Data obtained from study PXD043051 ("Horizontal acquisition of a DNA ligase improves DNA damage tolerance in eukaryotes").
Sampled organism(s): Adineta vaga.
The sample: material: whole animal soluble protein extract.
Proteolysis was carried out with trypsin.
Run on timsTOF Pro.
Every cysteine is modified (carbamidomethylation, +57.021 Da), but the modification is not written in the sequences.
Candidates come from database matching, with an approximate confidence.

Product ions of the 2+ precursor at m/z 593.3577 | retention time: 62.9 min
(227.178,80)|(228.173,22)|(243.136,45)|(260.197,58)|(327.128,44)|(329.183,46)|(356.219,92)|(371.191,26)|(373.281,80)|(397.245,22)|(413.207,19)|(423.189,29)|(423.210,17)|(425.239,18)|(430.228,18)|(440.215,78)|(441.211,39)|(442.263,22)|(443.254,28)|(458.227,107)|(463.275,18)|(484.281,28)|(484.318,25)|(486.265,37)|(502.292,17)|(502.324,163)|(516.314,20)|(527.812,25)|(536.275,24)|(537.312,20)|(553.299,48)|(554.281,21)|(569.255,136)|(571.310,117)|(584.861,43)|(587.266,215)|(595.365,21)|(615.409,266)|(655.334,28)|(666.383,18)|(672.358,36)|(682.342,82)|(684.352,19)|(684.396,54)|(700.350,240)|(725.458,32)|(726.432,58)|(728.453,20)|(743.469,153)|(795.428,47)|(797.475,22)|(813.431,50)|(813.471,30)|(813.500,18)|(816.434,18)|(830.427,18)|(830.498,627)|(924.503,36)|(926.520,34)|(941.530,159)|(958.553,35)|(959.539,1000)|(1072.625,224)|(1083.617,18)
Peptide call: LLESQLELLK
P(correct): 99%
Also possible: none in contention
Modifications: none
Elemental formula: C54H96N12O17
Calculated monoisotopic mass: 1184.7016 Da
Bonds covered: 8 of 9
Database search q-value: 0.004
Residues whose order the peaks leave open: L9-K10
Identified fragments: {"260.20": "y2", "373.28": "y3", "502.32": "y4", "615.41": "y5", "743.47": "y6", "830.50": "y7", "959.54": "y8", "1072.63": "y9", "227.18": "b2", "356.22": "b3", "443.25": "b4", "571.31": "b5", "684.40": "b6", "813.43": "b7", "926.52": "b8", "484.32": "y4-H2O", "725.46": "y6-H2O", "726.43": "y6-NH3", "813.47": "y7-NH3", "941.53": "y8-H2O", "527.81": "y9-H2O^2+", "425.24": "b4-H2O", "553.30": "b5-H2O", "554.28": "b5-NH3", "666.38": "b6-H2O", "795.43": "b7-H2O", "243.14": "internal LE", "329.18": "internal SQL", "371.19": "internal QLE", "458.23": "internal LESQ"}